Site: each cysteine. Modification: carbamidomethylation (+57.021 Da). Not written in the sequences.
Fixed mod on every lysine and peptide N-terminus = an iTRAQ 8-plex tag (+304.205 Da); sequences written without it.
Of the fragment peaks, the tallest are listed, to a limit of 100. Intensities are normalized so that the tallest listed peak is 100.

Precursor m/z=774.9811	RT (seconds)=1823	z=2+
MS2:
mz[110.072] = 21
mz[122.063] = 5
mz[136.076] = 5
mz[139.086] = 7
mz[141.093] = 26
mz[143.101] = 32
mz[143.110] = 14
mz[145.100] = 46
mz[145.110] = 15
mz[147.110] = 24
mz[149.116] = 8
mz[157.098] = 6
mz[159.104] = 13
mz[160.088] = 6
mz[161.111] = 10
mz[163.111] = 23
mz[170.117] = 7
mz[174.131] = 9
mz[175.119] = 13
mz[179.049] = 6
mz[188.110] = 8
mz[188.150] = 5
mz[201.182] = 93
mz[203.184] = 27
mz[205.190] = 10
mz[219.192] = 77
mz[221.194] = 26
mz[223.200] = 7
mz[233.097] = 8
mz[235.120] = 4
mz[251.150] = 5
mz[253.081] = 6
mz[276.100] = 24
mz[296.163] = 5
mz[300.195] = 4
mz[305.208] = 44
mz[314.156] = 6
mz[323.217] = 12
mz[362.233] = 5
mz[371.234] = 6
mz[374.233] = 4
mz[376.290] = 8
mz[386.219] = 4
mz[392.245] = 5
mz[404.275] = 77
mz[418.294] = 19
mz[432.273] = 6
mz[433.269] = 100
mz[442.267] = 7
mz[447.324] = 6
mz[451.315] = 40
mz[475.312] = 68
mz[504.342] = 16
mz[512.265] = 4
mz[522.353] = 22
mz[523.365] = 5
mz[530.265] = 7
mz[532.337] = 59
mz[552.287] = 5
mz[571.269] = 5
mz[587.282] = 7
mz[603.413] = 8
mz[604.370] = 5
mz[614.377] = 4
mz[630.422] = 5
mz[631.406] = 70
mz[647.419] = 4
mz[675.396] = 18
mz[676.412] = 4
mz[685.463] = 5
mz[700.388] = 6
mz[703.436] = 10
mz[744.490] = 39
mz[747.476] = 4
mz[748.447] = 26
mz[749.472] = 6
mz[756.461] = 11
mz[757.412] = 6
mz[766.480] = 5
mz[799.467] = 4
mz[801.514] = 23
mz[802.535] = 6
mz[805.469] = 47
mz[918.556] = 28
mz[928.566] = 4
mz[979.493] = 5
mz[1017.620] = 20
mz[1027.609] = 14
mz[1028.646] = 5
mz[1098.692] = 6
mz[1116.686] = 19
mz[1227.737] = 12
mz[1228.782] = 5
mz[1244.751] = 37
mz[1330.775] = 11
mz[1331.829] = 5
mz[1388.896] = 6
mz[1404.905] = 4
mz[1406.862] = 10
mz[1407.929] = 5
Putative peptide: QVVLGPEAK - very high, 99%
Monoisotopic mass: 1547.9497 Da | Share of listed intensity explained: 32% | Cleavages seen: 7 of 8 | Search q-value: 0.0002 | Protein: Nucleoplasmin isoform 1-like protein (C7M84_008446, A0A423T9I4) | Position in protein: 45-53 | Organism: Penaeus vannamei | Stretches of unproven order: P6-E7
Fragment annotation:
b1 433.269
y1 451.315
a2 504.342
y2 522.353
b2 532.337
a3 603.413
b3-NH3 614.377
b3 631.406
b4 744.490
y4 748.447
b5 801.514
y5 805.469
y6 918.556
y7 1017.620
b7 1027.609
y8 1116.686

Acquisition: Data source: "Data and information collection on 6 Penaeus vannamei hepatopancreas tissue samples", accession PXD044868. This one is from Penaeus vannamei. Conditions of this sample: material: hepatopancreas; treatment: white spot syndrome virus infection; time: 12 h post infection. Proteins were subjected to digestion with trypsin. Spectra were acquired on Q Exactive HF.